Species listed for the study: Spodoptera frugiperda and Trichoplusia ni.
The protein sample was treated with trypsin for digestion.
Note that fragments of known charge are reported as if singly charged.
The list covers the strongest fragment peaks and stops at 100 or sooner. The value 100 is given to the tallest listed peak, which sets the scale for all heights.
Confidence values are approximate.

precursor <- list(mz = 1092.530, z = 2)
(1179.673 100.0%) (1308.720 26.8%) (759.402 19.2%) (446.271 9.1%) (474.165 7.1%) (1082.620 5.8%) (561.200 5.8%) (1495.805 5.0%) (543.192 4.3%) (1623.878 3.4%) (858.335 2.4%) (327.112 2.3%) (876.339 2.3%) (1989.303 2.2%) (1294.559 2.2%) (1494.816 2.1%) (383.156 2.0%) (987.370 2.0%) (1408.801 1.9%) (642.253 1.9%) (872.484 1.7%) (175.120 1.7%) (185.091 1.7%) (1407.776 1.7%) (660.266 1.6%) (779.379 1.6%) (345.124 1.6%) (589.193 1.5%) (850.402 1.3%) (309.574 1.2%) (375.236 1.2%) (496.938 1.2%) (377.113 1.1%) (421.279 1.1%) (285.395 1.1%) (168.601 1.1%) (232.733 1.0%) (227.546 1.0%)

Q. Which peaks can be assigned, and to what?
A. y1 +R at 175.12 | y3 +VT at 375.24 | y4 +A at 446.27 | y7 +PTD at 759.40 | y8 +L at 872.48 | y10 +PL at 1082.62 | y11 +P at 1179.67 | y12 +E at 1308.72 | y13 +V at 1407.78 | y14 +S at 1494.82 | y15 +E at 1623.88 | b5 at 561.20 | b8 +ESV at 876.34 | b4-H2O at 383.16 | b5-H2O at 543.19 | b8-H2O at 858.34 | b9-H2O at 987.37 | b12-H2O at 1294.56 | internal PS at 185.09 | internal PSC[Carbamidomethyl]-H2O at 327.11 | internal PSC[Carbamidomethyl] at 345.12 | internal SC[Carbamidomethyl]E at 377.11 | internal PPLL at 421.28 | internal PSC[Carbamidomethyl]E at 474.17 | internal PSC[Carbamidomethyl]ESV at 660.27

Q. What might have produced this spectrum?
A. TDPSC[Carbamidomethyl]ESVEPPLLPTDAVTR
Confidence in the match: confident
Also possible: none

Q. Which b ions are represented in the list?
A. b5 and b8.

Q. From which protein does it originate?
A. Pyridoxal-dependent decarboxylase domain-containing protein 1 (SFRICE_000915, A0A2H1VBZ8, Spodoptera frugiperda), residues 90 to 109 (other genes whose proteins hold it: 2).

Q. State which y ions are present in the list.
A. y1, y3, y4, y7, y8, y10, y11, y12, y13, y14 and y15.